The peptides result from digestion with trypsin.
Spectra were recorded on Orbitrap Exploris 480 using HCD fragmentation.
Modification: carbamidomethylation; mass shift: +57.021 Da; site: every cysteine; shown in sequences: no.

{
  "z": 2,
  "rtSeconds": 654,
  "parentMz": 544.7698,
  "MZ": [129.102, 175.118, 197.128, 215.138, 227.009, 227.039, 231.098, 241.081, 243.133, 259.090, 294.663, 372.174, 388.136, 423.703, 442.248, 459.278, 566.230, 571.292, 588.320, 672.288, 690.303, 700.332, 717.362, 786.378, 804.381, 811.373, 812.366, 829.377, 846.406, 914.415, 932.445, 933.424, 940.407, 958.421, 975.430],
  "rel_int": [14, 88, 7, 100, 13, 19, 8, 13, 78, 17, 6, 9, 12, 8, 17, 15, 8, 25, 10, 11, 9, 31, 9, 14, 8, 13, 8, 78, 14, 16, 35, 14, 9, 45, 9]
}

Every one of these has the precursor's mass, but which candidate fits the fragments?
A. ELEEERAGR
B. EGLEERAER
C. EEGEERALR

A, that is, ELEEERAGR.

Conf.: 90%
Competing matches: LEEEERAGR - 5%
Assignments for the first candidate:
175.118	y1
459.278	y4
588.320	y5
294.663	y5++
717.362	y6
846.406	y7
423.703	y7++
243.133	b2
372.174	b3
914.415	b8
442.248	y4-NH3
571.292	y5-NH3
700.332	y6-NH3
829.377	y7-NH3
215.138	a2
231.098	int EE-CO
241.081	int EE-H2O
259.090	int EE
388.136	int EEE